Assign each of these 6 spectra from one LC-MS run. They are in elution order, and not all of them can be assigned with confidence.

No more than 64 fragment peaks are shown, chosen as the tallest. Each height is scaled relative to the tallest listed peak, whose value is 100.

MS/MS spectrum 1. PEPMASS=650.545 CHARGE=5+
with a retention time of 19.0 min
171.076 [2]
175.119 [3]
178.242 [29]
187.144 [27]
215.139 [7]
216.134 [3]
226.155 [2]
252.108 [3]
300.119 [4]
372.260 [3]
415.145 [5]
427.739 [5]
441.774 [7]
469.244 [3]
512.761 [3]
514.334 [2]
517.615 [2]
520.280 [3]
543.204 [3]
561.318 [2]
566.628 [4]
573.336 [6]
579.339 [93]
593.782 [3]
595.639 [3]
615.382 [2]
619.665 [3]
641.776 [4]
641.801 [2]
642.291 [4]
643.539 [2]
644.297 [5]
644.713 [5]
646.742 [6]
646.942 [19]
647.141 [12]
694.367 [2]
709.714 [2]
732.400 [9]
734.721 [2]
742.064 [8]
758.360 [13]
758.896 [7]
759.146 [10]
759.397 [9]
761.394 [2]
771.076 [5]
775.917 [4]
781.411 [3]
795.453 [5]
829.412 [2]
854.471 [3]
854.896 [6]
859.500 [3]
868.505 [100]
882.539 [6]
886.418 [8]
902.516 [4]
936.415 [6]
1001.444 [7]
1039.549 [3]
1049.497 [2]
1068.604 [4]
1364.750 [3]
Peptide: SKSQQQLHSPALSPAHSPAKQPLGKPDQER at M+1
Probability correct: 0.90
Assignments: 175.119 = y1; 216.134 = b2; 469.244 = b8^2+; 512.761 = b9^2+; 517.615 = y14^3+; 520.280 = y9^2+; 566.628 = b16^3+; 595.639 = b17^3+; 644.297 = y5; 646.742 = precursor-H2O^5+; 646.942 = precursor-NH3^5+; 647.141 = precursor-NH3^5+ isotope; 694.367 = b20^3+; 709.714 = y20^3+; 732.400 = y13^2+; 742.064 = y21^3+; 771.076 = y22^3+; 775.917 = y14^2+; 829.412 = y7; 1039.549 = y9

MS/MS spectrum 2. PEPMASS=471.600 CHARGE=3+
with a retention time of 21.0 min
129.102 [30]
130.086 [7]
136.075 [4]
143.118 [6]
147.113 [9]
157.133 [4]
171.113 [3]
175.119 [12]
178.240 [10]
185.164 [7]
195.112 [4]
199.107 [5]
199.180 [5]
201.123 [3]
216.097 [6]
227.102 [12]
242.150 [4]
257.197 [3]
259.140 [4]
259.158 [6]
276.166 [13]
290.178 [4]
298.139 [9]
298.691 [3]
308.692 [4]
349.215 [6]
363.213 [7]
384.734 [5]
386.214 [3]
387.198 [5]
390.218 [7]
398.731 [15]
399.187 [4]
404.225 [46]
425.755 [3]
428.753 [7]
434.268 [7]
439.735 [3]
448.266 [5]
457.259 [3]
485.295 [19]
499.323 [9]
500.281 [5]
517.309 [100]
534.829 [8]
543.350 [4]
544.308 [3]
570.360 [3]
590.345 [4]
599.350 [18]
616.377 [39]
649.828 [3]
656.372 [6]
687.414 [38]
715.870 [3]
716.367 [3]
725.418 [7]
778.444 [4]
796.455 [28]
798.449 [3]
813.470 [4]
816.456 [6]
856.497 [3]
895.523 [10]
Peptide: TNEVIGRVPQATK
Probability correct: 0.90
Assignments: 129.102 = y1-H2O; 130.086 = y1-NH3; 147.113 = y1; 216.097 = b2; 428.753 = y8^2+; 485.295 = y9^2+; 534.829 = y10^2+; 544.308 = y5; 590.345 = y11-H2O^2+; 599.350 = y11^2+; 656.372 = y12^2+; 856.497 = y8

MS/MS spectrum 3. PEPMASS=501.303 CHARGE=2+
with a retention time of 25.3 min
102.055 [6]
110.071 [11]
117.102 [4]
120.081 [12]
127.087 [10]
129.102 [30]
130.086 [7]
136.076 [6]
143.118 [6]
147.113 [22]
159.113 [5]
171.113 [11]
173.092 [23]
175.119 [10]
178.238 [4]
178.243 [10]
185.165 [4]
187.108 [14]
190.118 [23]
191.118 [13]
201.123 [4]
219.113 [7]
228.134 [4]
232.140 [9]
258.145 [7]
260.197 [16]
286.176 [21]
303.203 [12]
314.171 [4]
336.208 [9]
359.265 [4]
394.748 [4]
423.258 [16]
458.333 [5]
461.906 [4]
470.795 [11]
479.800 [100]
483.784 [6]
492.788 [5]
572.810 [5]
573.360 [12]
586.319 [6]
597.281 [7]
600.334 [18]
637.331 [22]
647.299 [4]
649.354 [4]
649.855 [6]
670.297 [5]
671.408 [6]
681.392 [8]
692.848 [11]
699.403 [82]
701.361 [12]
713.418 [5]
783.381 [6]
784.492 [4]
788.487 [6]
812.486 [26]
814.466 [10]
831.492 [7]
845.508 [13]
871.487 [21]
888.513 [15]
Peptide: LGSK[Carbamyl]DVVIK
Probability correct: 0.40
Could also be: LGSKDVVIK[Carbamyl] [0.25]; [Carbamyl]-LGSKDVVIK [0.20]
Assignments under the best match: 129.102 = y1-H2O; 130.086 = y1-NH3; 143.118 = a2; 147.113 = y1; 171.113 = b2; 258.145 = b3; 260.197 = y2; 359.265 = y3; 458.333 = y4; 492.788 = precursor-NH3^2+; 573.360 = y5; 814.466 = y7-NH3; 831.492 = y7; 871.487 = y8-NH3; 888.513 = y8

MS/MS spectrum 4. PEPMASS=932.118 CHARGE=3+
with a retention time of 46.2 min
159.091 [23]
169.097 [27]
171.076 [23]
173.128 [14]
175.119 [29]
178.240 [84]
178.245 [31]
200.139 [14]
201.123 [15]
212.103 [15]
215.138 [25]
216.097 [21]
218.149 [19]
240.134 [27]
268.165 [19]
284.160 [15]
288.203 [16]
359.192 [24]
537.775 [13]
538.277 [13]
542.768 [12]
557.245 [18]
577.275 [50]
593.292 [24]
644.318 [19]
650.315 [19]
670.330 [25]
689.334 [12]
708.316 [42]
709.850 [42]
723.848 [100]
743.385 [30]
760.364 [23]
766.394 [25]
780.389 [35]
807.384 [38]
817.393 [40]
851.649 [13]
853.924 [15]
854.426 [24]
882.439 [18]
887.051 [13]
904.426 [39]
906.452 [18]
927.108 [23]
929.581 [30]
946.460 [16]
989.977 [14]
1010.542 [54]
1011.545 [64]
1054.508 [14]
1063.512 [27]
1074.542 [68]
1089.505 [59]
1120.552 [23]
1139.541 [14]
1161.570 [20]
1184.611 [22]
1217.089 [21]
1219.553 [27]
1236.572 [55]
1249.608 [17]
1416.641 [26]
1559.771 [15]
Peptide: [Carbamyl]-TITSQWKEEDATLSSPAVVMPTM[Oxidation]GR
Probability correct: 0.25
Could also be: [Carbamyl]-TITSQWKEEDATLSSPAVVMP[Oxidation]TMGR [0.10]
Assignments under the best match: 159.091 = imm(W); 175.119 = y1; 240.134 = b2-H2O; 268.165 = int. PAV; 359.192 = b3; 537.775 = y10^2+; 538.277 = y10^2+ isotope; 577.275 = y5; 644.318 = y6-CH4SO; 708.316 = y6; 743.385 = y7-CH4SO; 760.364 = b6; 807.384 = y7; 817.393 = b14^2+; 906.452 = y8; 1010.542 = y10-CH4SO; 1011.545 = y10-CH4SO isotope; 1074.542 = y10; 1161.570 = y11; 1184.611 = y12-CH4SO

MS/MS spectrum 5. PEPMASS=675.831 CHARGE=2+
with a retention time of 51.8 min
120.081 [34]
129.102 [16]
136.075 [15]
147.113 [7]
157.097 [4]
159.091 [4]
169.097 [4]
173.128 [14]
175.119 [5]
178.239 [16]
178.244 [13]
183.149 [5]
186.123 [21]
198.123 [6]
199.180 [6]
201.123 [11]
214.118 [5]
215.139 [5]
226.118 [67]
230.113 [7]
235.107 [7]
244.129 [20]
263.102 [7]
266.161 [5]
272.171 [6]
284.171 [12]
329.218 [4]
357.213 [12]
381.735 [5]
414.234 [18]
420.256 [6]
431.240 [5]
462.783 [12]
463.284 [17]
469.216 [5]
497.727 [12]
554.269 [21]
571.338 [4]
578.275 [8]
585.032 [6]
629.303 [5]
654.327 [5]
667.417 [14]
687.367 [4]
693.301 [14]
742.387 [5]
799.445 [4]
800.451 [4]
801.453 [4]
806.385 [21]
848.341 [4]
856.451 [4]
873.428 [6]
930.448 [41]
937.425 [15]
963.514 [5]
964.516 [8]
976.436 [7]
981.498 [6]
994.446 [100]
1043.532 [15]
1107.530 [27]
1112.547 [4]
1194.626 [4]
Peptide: [Carbamyl]-SIIGMIDM[Oxidation]FHK
Probability correct: 0.90
Assignments: 120.081 = imm(F); 129.102 = y1-H2O; 147.113 = y1; 226.118 = b2-H2O; 244.129 = b2; 266.161 = y2-H2O; 284.171 = y2; 329.218 = a3; 357.213 = b3; 414.234 = b4; 431.240 = y3; 469.216 = y7^2+; 497.727 = y8^2+; 554.269 = y9^2+; 578.275 = y4; 629.303 = y5-CH4SO; 693.301 = y5; 742.387 = y6-CH4SO; 806.385 = y6; 873.428 = y7-CH4SO; 930.448 = y8-CH4SO; 937.425 = y7; 976.436 = y8-H2O; 994.446 = y8; 1043.532 = y9-CH4SO; 1107.530 = y9

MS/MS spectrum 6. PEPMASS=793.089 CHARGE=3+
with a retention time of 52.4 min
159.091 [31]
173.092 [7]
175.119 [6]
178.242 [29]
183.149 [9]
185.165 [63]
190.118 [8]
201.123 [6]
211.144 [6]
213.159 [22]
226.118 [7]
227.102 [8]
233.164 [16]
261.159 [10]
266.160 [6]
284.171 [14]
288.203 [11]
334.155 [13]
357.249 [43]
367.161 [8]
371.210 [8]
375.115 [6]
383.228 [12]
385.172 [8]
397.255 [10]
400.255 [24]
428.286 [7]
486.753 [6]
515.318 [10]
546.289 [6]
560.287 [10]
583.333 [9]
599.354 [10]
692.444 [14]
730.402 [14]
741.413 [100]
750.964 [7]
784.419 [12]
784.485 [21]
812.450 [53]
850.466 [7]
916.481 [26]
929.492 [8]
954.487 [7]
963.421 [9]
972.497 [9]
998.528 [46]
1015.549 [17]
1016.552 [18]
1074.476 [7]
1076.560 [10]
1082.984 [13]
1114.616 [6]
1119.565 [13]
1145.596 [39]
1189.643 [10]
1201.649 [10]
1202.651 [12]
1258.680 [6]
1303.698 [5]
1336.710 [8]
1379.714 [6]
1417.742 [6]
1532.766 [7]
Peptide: ESKK[Carbamyl]EDLVFIFWAPESAPLK
Probability correct: 0.30
Could also be: ESK[Carbamyl]KEDLVFIFWAPESAPLK [0.30]; [Carbamyl]-ESKKEDLVFIFWAPESAPLK [0.25]
Assignments under the best match: 159.091 = imm(W); 173.092 = b3^2+; 183.149 = int. PL-CO; 185.165 = int. LV-CO; 211.144 = int. PL; 213.159 = int. LV; 227.102 = int. PE; 233.164 = int. FI-CO; 261.159 = int. FI; 334.155 = int. FW; 357.249 = y3; 371.210 = y7^2+; 385.172 = int. APES; 428.286 = y4; 486.753 = b8^2+; 515.318 = y5; 560.287 = b9^2+; 741.413 = y7; 812.450 = y8; 954.487 = b8-H2O; 972.497 = b8; 998.528 = y9; 1119.565 = b9; 1145.596 = y10; 1258.680 = y11; 1379.714 = b11

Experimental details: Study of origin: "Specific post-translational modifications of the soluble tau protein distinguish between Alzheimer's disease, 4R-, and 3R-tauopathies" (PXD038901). Material from Homo sapiens was analysed. Sarkosyl fractionation of cortex; soluble tau immunoprecipitated (HJ8.7), insoluble pellet urea-solubilised; trypsin digestion; nanoLC C18, Orbitrap Fusion Lumos, DDA HCD for PTMs and SureQuant PRM with AQUA peptides for isoforms. The sample: material: post mortem brain cortex. Protease used: trypsin. For these measurements the instrument was Orbitrap Fusion Lumos and fragmentation was done by HCD.